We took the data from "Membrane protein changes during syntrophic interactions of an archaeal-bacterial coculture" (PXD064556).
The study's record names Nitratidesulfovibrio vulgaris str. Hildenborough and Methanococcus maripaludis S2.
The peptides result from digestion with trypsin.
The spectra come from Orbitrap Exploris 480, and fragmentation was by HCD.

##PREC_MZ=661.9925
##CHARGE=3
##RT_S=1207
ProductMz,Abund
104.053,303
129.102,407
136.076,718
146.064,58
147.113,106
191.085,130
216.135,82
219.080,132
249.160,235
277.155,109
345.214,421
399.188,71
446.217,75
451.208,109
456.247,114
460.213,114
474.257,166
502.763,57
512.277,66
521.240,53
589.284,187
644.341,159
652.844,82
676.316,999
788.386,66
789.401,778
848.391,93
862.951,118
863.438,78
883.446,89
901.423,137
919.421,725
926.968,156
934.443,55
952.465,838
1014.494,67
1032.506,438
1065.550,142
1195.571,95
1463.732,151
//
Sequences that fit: {"MSSSKPETAIYLSDEPTK": "99%"}
Mods: none
Chemical formula: C85H138N20O32S
Theoretical neutral mass: 1982.9507 Da
Precursor mass error: +2.5 ppm
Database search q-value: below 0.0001
Protein: Tryptophan--tRNA ligase (trpS, Q6LWW2)
Organism: Methanococcus maripaludis
Neutral mass: 1982.956 Da
Ions assigned: y1 +K = 147.113 | y3 +PT = 345.214 | y4 +E = 474.257 | y5 +D = 589.284 | y6 +S = 676.316 | y7 +L = 789.401 | y8 +Y = 952.465 | y9 +I = 1065.550 | y13 = 1463.732 | y16 2+ +SSK = 883.446 | y17 2+ +S = 926.968 | b2 +MS = 219.080 | b5 +SSK = 521.240 | b8 +PET = 848.391 | b9 +A = 919.421 | b9 2+ = 460.213 | b10 +I = 1032.506 | b11 +Y = 1195.571 | y1-H2O = 129.102 | y4-H2O = 456.247 | b9-H2O 2+ = 451.208 | b10-H2O = 1014.494 | a2 = 191.085 | internal SK = 216.135 | internal IY-CO = 249.160 | internal IY = 277.155 | internal PETA = 399.188 | internal PETAI = 512.277 | imm. M = 104.053 | imm. Y = 136.076